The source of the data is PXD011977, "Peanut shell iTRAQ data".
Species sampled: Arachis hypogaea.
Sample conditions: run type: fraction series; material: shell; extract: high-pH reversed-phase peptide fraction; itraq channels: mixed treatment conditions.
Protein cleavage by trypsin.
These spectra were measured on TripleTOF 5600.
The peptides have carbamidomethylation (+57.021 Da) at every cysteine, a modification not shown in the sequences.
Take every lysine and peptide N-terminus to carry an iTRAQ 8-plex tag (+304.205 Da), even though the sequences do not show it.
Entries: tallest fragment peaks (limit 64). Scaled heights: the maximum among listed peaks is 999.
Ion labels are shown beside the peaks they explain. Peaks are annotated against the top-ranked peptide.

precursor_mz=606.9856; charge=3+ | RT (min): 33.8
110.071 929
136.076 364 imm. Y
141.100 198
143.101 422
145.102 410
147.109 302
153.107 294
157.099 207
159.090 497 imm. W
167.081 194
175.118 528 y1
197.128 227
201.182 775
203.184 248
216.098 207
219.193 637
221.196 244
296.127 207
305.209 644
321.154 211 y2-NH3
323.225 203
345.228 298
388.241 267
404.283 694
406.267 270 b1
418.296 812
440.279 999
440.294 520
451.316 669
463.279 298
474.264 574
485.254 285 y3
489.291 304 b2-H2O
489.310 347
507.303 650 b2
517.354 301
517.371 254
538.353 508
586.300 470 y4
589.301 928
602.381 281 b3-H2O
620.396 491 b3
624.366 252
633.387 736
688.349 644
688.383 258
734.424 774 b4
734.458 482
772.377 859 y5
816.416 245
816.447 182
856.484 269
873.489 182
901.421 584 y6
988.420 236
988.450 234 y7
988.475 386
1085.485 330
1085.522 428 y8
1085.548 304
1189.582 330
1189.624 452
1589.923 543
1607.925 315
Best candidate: TTLNPSEWTFYR, probability 99%
PTMs: only the fixed ones
Chemical formula: C77[13C]7H123N20[15N]O24
Monoisotopic mass: 1817.9255 Da
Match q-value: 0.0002
Neutral mass: 1817.935 Da
Residues the ladder does not order: F10-Y11